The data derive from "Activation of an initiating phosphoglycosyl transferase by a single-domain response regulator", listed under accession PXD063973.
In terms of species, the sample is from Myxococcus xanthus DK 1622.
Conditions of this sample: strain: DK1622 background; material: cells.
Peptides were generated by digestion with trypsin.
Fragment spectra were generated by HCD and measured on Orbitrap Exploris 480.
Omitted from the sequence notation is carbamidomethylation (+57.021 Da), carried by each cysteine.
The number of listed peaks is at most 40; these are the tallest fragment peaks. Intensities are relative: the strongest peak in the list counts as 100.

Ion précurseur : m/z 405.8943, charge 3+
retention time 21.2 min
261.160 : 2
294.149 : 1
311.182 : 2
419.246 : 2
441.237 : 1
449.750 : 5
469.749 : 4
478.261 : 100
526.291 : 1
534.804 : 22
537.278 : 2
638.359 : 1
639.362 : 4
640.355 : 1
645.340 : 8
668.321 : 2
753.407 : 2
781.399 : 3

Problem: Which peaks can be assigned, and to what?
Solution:
  419.246 y3
  645.340 y5
  449.750 y7++
  478.261 y8++
  534.804 y9++
  261.160 b2
  441.237 y7-NH3++
  469.749 y8-NH3++
  526.291 y9-NH3++
  311.182 internal-GPR

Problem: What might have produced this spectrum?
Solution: FIGPRPEMLR, probability 0.99